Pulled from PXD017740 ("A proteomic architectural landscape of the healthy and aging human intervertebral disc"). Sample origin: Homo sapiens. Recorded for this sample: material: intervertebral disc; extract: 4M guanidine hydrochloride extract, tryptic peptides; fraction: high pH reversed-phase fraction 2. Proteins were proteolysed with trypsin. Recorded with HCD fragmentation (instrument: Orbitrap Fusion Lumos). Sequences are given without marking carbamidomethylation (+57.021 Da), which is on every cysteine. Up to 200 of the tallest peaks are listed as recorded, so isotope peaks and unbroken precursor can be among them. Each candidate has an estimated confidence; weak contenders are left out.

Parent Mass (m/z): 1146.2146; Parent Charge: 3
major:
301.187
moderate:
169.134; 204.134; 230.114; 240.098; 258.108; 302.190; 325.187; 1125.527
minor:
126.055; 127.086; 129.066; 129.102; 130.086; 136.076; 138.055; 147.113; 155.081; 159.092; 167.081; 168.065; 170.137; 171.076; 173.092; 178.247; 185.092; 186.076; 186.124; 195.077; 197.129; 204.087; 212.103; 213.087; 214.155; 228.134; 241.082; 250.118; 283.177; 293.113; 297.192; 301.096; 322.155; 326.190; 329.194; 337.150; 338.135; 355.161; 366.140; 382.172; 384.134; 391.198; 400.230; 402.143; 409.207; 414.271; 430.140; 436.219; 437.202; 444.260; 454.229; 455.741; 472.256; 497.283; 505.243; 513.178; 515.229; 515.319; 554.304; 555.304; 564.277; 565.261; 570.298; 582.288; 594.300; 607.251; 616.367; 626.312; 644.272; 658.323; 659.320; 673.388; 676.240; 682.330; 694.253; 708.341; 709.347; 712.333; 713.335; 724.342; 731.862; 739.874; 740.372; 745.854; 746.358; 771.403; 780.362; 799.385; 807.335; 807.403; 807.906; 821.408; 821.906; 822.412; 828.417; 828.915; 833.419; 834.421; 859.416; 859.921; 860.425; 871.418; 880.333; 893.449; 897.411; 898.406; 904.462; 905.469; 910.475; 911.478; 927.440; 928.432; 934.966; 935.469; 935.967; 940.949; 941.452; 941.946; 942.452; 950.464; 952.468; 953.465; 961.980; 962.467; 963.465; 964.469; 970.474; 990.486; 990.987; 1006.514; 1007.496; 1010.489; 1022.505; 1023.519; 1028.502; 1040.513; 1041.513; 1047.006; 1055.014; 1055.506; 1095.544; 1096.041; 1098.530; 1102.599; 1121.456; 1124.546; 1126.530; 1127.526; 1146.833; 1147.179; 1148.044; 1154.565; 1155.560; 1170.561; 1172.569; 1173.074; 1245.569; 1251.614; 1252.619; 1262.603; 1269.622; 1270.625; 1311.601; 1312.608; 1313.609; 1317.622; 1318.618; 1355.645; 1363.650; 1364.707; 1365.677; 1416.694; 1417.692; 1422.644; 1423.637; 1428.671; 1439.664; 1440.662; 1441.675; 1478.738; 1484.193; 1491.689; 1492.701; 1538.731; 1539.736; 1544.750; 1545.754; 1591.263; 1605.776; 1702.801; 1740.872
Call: QEPVQFGEIGGHTQINYVQWYECGTTIPGK
Confidence in the match: 99%
Mods: only the fixed ones
Elemental formula: C154H226N40O48S
Monoisotopic mass: 3435.6194 Da
Cleavages seen: 19 of 29
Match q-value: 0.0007
From protein: Target of Nesh-SH3 (ABI3BP, Q7Z7G0)
Position in protein: 1038-1067
Neutral mass: 3435.622 Da
Annotation: y1 147.113 | y2 204.134 | y3 301.187 | y4 414.271 | y5 515.319 | y6 616.367 | y7 673.388 | y8 833.419 | y9 962.467 | y10 1125.527 | y11 1311.601 | y12 1439.664 | y13 1538.731 | y19++ 1148.044 | b2 258.108 | b3 355.161 | b4 454.229 | b5 582.288 | b9 1028.502 | y1-H2O 129.102 | y1-NH3 130.086 | y2-H2O 186.124 | y3-H2O 283.177 | y12-NH3 1422.644 | y23-NH3++ 1317.622 | b2-H2O 240.098 | b2-NH3 241.082 | b3-H2O 337.150 | b3-NH3 338.135 | b4-H2O 436.219 | b4-NH3 437.202 | b5-H2O 564.277 | b5-NH3 565.261 | b6-NH3 712.333 | b8-H2O 897.411 | b9-H2O 1010.489 | b11-H2O 1124.546 | b14-NH3 1491.689 | b14-H2O++ 745.854 | b16-H2O++ 859.416 | b17-H2O++ 940.949 | b18-H2O++ 990.486 | b19-NH3++ 1055.014 | a2 230.114 | PG-CO internal 127.086 | PG internal 155.081 | PV-CO internal 169.134 | PV internal 197.129 | VQ internal 228.134 | YE internal 293.113 | PVQ internal 325.187 | INY internal 391.198 | PVQF internal 472.256 | NYVQ internal 505.243 | QWYE internal 607.251 | PVQFGE internal 658.323 | immonium Y 136.076 | immonium W 159.092 | PV-CO internal isotope 170.137 | y3 isotope 302.190 | PVQ internal isotope 326.190 | b6-NH3 isotope 713.335 | b14-H2O++ isotope 746.358 | y8 isotope 834.421 | b16-H2O++ isotope 859.921 | b16-H2O++ 2nd isotope 860.425 | b17-H2O++ isotope 941.452 | b17-H2O++ 2nd isotope 941.946 | b17-H2O++ 3rd isotope 942.452 | y9 isotope 963.465 | y9 2nd isotope 964.469 | b18-H2O++ isotope 990.987 | y10 isotope 1126.530 | y10 2nd isotope 1127.526 | y11 isotope 1312.608 | y11 2nd isotope 1313.609 | y12-NH3 isotope 1423.637 | y12 isotope 1440.662 | y12 2nd isotope 1441.675 | b14-NH3 isotope 1492.701 | y13 isotope 1539.736